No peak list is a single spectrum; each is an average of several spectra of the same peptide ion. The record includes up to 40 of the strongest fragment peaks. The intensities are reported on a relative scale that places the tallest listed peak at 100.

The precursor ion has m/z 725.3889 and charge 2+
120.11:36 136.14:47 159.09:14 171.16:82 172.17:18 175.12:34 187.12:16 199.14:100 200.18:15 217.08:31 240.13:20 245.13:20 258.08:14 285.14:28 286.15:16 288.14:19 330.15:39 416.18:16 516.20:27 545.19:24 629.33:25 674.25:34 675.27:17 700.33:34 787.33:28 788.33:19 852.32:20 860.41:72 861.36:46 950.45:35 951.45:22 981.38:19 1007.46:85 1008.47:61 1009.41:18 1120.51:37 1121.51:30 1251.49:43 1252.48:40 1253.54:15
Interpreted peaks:
- 175.12: y1
- 288.14: y2
- 516.20: y4
- 629.33: y5
- 700.33: y6
- 860.41: y7
- 1007.46: y8
- 1120.51: y9
- 1251.49: y10
- 199.14: b2
- 330.15: b3
- 171.16: a2
- 120.11: immonium F
- 861.36: y7 isotope
- 1008.47: y8 isotope
- 1121.51: y9 isotope
- 1252.48: y10 isotope
Candidate: VVMLFC[Carbamidomethyl]ALNNIR (prob. 0.99)
Elemental formula: C64H108N18O16S2; Monoisotopic mass: 1448.7632 Da; Bonds covered: 9 of 11

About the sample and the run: The material is from Zea mays. How were the ions fragmented? By HCD. Low-resolution MS/MS; allow 0.5 m/z on fragment masses.